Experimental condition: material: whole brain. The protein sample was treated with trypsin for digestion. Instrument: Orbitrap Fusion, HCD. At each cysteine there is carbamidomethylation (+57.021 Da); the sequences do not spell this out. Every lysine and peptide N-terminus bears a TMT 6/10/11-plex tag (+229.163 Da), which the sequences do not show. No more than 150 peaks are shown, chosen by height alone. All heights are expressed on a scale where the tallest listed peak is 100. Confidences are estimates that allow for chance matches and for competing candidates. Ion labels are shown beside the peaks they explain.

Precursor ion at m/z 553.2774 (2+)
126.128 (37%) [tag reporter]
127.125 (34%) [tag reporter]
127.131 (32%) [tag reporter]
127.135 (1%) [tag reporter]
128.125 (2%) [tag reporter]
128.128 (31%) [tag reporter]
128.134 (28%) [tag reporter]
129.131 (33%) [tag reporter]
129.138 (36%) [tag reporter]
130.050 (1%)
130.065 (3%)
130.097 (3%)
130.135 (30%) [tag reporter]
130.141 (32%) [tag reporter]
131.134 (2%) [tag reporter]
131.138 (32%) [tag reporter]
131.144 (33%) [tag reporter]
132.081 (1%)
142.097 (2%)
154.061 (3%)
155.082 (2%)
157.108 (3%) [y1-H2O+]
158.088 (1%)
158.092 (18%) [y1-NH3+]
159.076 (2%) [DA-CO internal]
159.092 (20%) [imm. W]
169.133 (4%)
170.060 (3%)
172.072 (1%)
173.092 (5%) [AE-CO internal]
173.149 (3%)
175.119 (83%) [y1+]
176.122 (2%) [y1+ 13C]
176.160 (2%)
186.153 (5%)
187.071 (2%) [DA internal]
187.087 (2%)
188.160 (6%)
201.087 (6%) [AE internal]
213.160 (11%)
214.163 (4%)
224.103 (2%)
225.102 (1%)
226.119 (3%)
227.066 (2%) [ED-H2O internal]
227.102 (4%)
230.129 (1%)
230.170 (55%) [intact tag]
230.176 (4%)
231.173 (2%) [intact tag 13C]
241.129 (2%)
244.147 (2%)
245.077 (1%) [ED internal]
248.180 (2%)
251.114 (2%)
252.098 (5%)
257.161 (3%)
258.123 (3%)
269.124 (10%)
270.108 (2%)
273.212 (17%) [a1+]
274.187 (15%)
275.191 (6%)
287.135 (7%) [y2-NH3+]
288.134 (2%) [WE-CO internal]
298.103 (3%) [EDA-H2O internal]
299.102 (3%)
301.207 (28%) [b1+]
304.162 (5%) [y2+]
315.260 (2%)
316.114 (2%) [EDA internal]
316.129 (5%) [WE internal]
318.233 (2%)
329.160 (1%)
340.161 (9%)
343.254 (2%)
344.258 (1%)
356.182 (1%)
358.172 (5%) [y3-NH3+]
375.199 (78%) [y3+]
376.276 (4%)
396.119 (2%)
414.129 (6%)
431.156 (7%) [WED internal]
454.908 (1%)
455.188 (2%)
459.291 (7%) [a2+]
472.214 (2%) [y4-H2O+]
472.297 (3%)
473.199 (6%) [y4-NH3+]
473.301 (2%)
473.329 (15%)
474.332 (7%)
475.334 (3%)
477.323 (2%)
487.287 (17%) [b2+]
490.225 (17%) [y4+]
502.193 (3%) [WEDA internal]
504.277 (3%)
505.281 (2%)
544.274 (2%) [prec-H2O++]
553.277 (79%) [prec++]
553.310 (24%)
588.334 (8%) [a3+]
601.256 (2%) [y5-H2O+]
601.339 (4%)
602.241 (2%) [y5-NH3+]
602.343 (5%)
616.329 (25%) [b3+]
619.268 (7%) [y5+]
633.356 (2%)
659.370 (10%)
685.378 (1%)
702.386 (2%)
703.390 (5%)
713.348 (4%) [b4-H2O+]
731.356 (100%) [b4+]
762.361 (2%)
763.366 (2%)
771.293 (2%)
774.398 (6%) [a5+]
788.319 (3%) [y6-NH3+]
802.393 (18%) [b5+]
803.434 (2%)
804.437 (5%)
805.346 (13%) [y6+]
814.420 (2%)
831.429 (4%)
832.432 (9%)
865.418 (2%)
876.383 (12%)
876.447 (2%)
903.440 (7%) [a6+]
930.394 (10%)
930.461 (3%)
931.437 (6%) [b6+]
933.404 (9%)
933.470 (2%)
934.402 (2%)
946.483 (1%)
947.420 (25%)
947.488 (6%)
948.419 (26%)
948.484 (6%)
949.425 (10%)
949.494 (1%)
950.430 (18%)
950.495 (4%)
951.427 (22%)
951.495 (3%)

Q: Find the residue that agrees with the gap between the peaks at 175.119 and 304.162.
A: Here the gap is 129.043, a match for glutamate (E) with its residue mass of 129.043.

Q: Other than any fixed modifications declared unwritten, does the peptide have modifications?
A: Nope.

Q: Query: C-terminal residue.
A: That is arginine (R).

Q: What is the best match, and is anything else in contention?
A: AWEDAER
Confidence: confident, 99%
Alternatives: none found